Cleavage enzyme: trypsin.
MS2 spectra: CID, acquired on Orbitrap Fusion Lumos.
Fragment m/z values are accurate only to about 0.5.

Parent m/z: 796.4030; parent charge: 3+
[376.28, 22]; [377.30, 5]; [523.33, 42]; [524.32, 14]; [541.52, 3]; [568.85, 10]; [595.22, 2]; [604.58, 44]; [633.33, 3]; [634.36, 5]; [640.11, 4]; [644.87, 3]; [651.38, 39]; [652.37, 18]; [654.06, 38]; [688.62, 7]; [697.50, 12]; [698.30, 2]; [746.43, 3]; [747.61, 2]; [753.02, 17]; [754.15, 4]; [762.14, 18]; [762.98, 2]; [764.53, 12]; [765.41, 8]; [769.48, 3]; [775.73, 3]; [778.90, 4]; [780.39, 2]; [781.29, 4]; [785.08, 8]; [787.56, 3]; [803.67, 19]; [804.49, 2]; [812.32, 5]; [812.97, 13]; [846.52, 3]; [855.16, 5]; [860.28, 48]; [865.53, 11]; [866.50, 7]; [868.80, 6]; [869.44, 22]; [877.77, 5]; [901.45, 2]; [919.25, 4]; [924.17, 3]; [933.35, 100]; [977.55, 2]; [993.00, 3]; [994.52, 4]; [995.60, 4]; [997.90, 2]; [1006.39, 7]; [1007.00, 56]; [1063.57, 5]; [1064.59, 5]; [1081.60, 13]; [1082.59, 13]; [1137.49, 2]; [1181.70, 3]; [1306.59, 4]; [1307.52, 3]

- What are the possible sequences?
  [+229.1629]-YHM[+15.9949]DASGEAVSETLQFK[+229.1629] - 99%

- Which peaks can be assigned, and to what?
  376.28 is y1, 377.30 is y1 iso1, 523.33 is y2, 524.32 is y2 iso1, 568.85 is b8 2+, 604.58 is b9 2+, 634.36 is y3-NH3, 651.38 is y3, 652.37 is y3 iso1, 654.06 is b10 2+, 697.50 is b11 2+, 746.43 is y4-H2O, 747.61 is y4-H2O iso1, 753.02 is b12-H2O 2+, 762.14 is b12 2+, 764.53 is y4, 812.32 is b13 2+, 865.53 is y5, 866.50 is y5 iso1, 868.80 is b14 2+, 933.35 is b15 2+, 977.55 is y6-NH3, 994.52 is y6, 1006.39 is b16 2+, 1063.57 is y7-H2O, 1064.59 is y7-NH3, 1081.60 is y7, 1306.59 is b10, 1307.52 is b10 iso1